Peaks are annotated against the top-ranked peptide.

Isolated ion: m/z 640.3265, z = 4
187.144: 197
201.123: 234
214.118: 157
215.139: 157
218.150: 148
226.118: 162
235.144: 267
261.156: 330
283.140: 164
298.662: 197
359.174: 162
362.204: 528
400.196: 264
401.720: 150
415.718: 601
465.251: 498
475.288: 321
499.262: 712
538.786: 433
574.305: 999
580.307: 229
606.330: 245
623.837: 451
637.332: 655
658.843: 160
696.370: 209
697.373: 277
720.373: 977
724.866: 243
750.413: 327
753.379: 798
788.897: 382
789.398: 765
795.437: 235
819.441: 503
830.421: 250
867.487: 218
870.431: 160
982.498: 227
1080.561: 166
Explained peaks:
m/z 187.14: internal-LT-28
m/z 214.12: internal-VN
m/z 215.14: internal-LT
m/z 261.16: y(2)
m/z 298.66: b(5)^2
m/z 359.17: internal-NML
m/z 362.20: y(3)
m/z 400.20: b(3)
m/z 415.72: b(7)^2
m/z 465.25: b(8)^2
m/z 475.29: y(4)
m/z 499.26: b(4)
m/z 538.79: b(9)^2
m/z 574.31: b(10)^2
m/z 606.33: y(5)
m/z 623.84: b(11)^2
m/z 658.84: b(12)-17^2
m/z 720.37: y(6)
m/z 724.87: b(13)^2
m/z 753.38: b(14)^2
m/z 788.90: b(15)^2
m/z 819.44: y(7)
m/z 830.42: b(7)
m/z 870.43: b(16)^2
m/z 982.50: y(8)
Proposed sequence: RNEVPPHVFAVSDGAYVNMLTNK
Confidence: 0.99
Lower-ranked matches: -
Mods: none | Calculated monoisotopic mass: 2557.2747 Da | Share of listed intensity explained: 70% | Source protein: Myosin heavy chain, muscle-like isoform X2 (LOC103524328, A0A3Q0JLG5) | Protein positions: 149-171 | Taxon: Diaphorina citri | Measured neutral mass: 2557.277 Da | Order not shown by the fragments: R1-E3, P6-H7, S12-D13, N22-K23

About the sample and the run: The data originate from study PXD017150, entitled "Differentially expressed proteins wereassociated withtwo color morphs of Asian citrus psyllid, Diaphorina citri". The specimen is from Diaphorina citri. enzyme=trypsin. The instrument in this experiment was Q Exactive.